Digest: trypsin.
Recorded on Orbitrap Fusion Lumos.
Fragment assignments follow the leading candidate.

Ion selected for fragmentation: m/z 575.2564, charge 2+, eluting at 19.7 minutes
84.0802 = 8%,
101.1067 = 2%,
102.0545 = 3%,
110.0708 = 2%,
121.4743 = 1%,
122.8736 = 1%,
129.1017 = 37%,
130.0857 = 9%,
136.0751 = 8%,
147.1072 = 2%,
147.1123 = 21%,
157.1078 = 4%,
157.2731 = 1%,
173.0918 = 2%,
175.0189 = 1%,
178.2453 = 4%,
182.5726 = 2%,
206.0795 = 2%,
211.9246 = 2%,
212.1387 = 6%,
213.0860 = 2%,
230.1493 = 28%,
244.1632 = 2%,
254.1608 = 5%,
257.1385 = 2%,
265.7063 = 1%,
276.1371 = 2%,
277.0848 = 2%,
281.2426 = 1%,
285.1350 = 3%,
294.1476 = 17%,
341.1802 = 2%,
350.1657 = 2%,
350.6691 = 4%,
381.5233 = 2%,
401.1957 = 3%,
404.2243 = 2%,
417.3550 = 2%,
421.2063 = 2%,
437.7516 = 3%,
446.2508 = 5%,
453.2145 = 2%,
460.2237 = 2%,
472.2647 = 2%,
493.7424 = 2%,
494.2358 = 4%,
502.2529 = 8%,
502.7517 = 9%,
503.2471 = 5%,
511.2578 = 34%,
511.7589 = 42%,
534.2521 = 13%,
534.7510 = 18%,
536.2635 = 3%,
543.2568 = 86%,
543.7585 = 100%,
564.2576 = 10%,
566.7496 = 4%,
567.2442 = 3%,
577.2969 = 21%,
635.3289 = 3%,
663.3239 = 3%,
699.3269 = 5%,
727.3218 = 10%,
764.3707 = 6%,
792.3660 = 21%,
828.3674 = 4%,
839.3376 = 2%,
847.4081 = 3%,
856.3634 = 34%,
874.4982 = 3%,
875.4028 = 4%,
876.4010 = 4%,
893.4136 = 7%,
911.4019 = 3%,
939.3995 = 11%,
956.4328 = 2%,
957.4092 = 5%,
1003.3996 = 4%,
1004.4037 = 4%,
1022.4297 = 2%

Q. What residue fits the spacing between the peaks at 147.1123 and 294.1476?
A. Spacing 147.0353 -> methionine (M) with oxidation, residue mass 147.0354.

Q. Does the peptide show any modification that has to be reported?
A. Yes: oxidation on M3 and oxidation on M7.

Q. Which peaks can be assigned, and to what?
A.
y1 +K 147.1123
y2 +M[+15.9949] 294.1476
b2 +RP 254.1608
b3 +M[+15.9949] 401.1957
b4 +Y 564.2576
b5 +Y 727.3218
b6 +E 856.3634
b7 +M[+15.9949] 1003.3996
y1-H2O 129.1017
y1-NH3 130.0857
y2-CH4SO 230.1493
y2-H2O 276.1371
b5-CH4SO 663.3239
b6-CH4SO 792.3660
b6-NH3 839.3376
b7-CH4SO 939.3995
a4 536.2635
a5 699.3269
a6 828.3674
parent-CH4SO^2+ 543.2568
immonium K-NH3 84.0802
immonium K 101.1067
immonium E 102.0545
immonium Y 136.0751
parent-CH4SO^2+ isotope 543.7585
b7 isotope 1004.4037

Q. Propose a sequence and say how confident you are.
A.
1. RPM[+15.9949]YYEM[+15.9949]K	secure, 99%

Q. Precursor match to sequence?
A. The calculated value is m/z 575.2570, and the resulting error is -1.0 ppm.